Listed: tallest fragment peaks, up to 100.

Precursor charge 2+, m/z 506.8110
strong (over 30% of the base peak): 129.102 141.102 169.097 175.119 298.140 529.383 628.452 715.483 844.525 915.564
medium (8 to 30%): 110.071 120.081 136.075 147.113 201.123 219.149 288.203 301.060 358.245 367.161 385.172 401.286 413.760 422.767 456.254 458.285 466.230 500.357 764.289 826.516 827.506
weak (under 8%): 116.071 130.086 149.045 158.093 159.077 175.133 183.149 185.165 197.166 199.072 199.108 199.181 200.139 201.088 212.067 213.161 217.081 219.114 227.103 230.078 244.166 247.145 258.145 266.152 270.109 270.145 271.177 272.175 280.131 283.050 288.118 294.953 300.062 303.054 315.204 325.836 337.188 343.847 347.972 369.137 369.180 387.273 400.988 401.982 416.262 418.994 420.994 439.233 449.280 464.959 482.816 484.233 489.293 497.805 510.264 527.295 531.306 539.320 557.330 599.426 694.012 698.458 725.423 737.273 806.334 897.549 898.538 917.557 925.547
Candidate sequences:
1. PAESVKILR (confidence 0.99)
Modifications: none
Monoisotopic mass: 1011.6077 Da
Precursor error: -0.2 ppm
Explained intensity: 72%
Cleavages seen: 8 of 8
Order taken from the database: none
Fragment matches:
141.102 → a_2
158.093 → y_1-NH3
169.097 → b_2
175.119 → y_1
199.072 → int. ES-H2O
201.088 → int. AE
217.081 → int. ES
270.109 → int. AES-H2O
270.145 → a_3
271.177 → y_2-NH3
280.131 → b_3-H2O
288.118 → int. AES
288.203 → y_2
298.140 → b_3
315.204 → int. SVK
358.245 → y_6^2
367.161 → b_4-H2O
385.172 → b_4
401.286 → y_3
413.760 → y_7-H2O^2
422.767 → y_7^2
449.280 → y_8-H2O^2
458.285 → y_8^2
466.230 → b_5-H2O
497.805 → precursor-H2O^2
529.383 → y_4
628.452 → y_5
698.458 → y_6-NH3
715.483 → y_6
725.423 → b_7
826.516 → y_7-H2O
827.506 → y_7-NH3
844.525 → y_7
897.549 → y_8-H2O
898.538 → y_8-NH3
915.564 → y_8

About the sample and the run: The sample derives from Homo sapiens. Ion dissociation was performed by HCD.